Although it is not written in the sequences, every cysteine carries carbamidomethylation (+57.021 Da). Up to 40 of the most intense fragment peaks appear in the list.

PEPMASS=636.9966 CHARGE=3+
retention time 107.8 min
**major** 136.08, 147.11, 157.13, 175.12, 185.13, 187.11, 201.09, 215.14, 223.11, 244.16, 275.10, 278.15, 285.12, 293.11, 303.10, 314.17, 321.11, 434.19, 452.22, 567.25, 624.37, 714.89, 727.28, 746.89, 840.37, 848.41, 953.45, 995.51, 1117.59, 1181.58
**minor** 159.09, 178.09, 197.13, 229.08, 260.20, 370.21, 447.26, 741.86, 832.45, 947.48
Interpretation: LAEISDVWEEM[+15.9949]KTTLK
Est. probability: 90%
Elemental formula: C84H137N19O29S; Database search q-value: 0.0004; Source protein: Spectrin beta chain, non-erythrocytic 1 (Sptbn1, Q62261); Position in protein: 1037-1052; Organism: Mus musculus
Interpreted peaks: 147.11 (y1), 260.20 (y2), 995.51 (y8), 1181.58 (y9), 741.86 (y12++), 185.13 (b2), 314.17 (b3), 1117.59 (y9-CH4SO), 157.13 (a2), 159.09 (Imm-W)

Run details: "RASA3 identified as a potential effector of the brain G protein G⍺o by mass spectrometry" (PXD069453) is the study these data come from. Species of origin: Mus musculus. The sample: material: whole brain lysate immunoprecipitate; treatment: control IgG IP; extract: gel plug in-gel tryptic digest. Proteins were subjected to digestion with trypsin. Fragmentation: HCD; instrument: Q Exactive Plus.